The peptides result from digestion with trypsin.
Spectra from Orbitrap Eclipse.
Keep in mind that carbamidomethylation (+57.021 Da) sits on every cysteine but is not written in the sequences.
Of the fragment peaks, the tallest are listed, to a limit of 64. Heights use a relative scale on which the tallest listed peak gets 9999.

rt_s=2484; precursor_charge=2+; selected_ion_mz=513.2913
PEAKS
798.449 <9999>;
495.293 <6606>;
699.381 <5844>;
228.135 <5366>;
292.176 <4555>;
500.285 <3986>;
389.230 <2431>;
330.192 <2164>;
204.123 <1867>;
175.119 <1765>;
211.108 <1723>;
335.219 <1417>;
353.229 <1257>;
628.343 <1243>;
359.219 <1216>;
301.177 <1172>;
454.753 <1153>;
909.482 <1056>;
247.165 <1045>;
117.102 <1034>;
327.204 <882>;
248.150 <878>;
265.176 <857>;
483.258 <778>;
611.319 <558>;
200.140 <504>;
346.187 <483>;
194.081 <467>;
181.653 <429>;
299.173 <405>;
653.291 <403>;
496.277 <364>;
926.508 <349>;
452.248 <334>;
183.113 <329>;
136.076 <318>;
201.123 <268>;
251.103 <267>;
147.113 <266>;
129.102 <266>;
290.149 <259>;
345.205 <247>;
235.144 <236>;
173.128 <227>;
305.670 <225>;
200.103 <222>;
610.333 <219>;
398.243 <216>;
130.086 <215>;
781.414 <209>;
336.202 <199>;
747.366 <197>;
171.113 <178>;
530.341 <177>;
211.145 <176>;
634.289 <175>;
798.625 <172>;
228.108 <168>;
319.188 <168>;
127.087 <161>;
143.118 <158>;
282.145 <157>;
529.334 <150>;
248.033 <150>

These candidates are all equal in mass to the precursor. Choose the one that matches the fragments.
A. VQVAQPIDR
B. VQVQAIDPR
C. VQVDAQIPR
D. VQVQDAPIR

It is A, VQVAQPIDR.

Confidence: firm, 99%
Matched peaks: 798.449 (y7), 699.381 (y6), 228.135 (b2), 500.285 (y4), 175.119 (y1), 211.108 (b2-NH3), 628.343 (y5), 454.753 (y8-H2O++), 909.482 (y8-NH3), 327.204 (b3), 483.258 (y4-NH3), 611.319 (y5-NH3), 200.140 (a2), 299.173 (internal QVA), 926.508 (y8), 290.149 (y2), 305.670 (y5-H2O++), 200.103 (internal AQ), 610.333 (y5-H2O), 398.243 (b4), 171.113 (internal VA), 211.145 (internal PI), 143.118 (internal VA-CO)